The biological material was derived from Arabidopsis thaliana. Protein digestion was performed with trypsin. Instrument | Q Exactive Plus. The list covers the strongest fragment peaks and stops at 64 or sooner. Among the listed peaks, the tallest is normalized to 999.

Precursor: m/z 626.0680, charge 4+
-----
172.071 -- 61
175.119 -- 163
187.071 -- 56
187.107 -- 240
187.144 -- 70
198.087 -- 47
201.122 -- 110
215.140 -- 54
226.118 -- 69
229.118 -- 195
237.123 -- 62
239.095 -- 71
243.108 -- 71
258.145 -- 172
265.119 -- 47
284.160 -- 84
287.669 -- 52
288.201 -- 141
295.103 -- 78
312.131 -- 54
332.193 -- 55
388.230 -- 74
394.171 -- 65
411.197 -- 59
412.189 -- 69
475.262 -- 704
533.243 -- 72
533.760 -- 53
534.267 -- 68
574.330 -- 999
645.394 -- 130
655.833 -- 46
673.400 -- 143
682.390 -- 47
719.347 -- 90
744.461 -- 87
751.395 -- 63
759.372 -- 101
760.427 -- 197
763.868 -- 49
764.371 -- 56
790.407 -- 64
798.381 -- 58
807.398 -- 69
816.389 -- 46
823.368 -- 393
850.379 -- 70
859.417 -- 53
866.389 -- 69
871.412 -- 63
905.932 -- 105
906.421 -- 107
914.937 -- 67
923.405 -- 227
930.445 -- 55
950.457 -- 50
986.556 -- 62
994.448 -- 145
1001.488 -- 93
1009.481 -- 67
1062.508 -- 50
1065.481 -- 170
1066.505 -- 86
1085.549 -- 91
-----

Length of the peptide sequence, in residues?
22 residues long.

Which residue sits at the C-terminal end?
Arginine (R)

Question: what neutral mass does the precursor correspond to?
By the relation M = (m/z − 1.00728) × 4, M is 2500.243 Da.

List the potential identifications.
VEINKDKEEPQSESQSVVSNVR 0.99

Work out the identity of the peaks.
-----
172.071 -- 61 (?)
175.119 -- 163 (y1)
187.071 -- 56 (?)
187.107 -- 240 (SV internal)
187.144 -- 70 (?)
198.087 -- 47 (?)
201.122 -- 110 (a2)
215.140 -- 54 (?)
226.118 -- 69 (PQ internal)
229.118 -- 195 (b2)
237.123 -- 62 (?)
239.095 -- 71 (?)
243.108 -- 71 (?)
258.145 -- 172 (KE internal)
265.119 -- 47 (?)
284.160 -- 84 (b5-NH3++)
287.669 -- 52 (y5++)
288.201 -- 141 (?)
295.103 -- 78 (?)
312.131 -- 54 (?)
332.193 -- 55 (?)
388.230 -- 74 (y3)
394.171 -- 65 (?)
411.197 -- 59 (?)
412.189 -- 69 (?)
475.262 -- 704 (y4)
533.243 -- 72 (?)
533.760 -- 53 (?)
534.267 -- 68 (b9-H2O++)
574.330 -- 999 (y5)
645.394 -- 130 (?)
655.833 -- 46 (b11++)
673.400 -- 143 (y6)
682.390 -- 47 (?)
719.347 -- 90 (?)
744.461 -- 87 (?)
751.395 -- 63 (?)
759.372 -- 101 (?)
760.427 -- 197 (y7)
763.868 -- 49 (b13++)
764.371 -- 56 (y14-H2O++)
790.407 -- 64 (?)
798.381 -- 58 (b14-H2O++)
807.398 -- 69 (?)
816.389 -- 46 (?)
823.368 -- 393 (?)
850.379 -- 70 (?)
859.417 -- 53 (?)
866.389 -- 69 (?)
871.412 -- 63 (b15++)
905.932 -- 105 (b16-H2O++)
906.421 -- 107 (b16-NH3++)
914.937 -- 67 (b16++)
923.405 -- 227 (?)
930.445 -- 55 (?)
950.457 -- 50 (y17-H2O++)
986.556 -- 62 (?)
994.448 -- 145 (?)
1001.488 -- 93 (?)
1009.481 -- 67 (?)
1062.508 -- 50 (?)
1065.481 -- 170 (?)
1066.505 -- 86 (?)
1085.549 -- 91 (b9)
-----

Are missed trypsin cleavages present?
The number of missed sites is 2: after K5 and K7.